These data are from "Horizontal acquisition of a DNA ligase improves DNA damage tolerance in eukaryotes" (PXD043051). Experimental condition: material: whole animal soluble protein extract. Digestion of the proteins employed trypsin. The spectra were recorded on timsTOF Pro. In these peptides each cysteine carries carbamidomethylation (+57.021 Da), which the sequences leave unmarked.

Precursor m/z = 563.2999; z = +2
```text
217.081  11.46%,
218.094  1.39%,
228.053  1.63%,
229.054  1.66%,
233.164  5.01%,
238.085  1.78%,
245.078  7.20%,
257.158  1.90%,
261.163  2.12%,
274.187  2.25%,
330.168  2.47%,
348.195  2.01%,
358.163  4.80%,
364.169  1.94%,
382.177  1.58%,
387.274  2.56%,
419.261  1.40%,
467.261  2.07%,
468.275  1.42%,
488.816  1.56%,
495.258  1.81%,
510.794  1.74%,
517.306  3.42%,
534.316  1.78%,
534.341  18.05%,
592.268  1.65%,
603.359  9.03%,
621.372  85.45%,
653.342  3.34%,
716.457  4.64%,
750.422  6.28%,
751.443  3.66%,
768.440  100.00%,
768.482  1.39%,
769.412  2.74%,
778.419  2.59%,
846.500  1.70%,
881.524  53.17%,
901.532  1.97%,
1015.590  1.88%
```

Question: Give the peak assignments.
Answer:
- 274.187: y2 +VR
- 387.274: y3 +I
- 534.341: y4 +F
- 621.372: y5 +S
- 768.440: y6 +F
- 881.524: y7 +I
- 245.078: b2 +DE
- 358.163: b3 +I
- 592.268: b5 +FS
- 257.158: y2-NH3
- 517.306: y4-NH3
- 603.359: y5-H2O
- 750.422: y6-H2O
- 217.081: a2
- 330.168: a3
- 233.164: internal IF-CO
- 261.163: internal IF
- 348.195: internal IFS
- 364.169: internal FSF-H2O
- 382.177: internal FSF
- 495.258: internal IFSF

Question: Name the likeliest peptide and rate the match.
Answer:
* DEIFSFIVR | 0.99